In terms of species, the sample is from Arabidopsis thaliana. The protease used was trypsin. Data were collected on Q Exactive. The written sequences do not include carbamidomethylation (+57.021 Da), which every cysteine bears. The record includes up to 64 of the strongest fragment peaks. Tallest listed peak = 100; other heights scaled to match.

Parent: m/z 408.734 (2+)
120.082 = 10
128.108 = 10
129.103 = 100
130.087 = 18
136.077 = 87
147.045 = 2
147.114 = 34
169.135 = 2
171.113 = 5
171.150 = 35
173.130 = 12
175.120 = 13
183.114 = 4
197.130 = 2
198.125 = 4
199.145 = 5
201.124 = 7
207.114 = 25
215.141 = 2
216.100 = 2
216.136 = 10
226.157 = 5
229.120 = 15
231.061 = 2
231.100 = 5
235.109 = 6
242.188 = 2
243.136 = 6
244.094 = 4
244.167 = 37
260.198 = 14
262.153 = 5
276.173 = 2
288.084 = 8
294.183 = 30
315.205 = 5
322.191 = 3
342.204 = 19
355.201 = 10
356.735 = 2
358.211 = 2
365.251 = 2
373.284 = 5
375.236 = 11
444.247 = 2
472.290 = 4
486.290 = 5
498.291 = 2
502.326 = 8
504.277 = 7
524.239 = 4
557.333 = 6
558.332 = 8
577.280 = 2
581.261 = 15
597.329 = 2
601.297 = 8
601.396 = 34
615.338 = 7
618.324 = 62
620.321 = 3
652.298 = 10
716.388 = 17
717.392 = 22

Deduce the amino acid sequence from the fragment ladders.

From precursor m/z 408.734 and charge 2+, the neutral mass comes to 815.453 Da.

y ladder (C-terminus first), start = water + proton (19.018):
y1 175.120: +156.102 = R
y2 262.153: +87.033 = S
y3 375.236: +113.083 = L/I
y4 504.277: +129.041 = E
y5 618.324: +114.047 = N
y6 717.392: +99.068 = V
Between the last y ion and the whole peptide (MH+): 99.07 = V

The matched peptide is VVNELSR, calculated mass 815.450 Da. Note that the steps do not separate L from I.

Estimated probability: 0.99
Labelled peaks: 618.32 (y5); 171.15 (a2); 717.39 (y6); 175.12 (y1); 375.24 (y3); 601.30 (y5-NH3); 504.28 (y4); 199.15 (b2); 262.15 (y2); 358.21 (y3-NH3)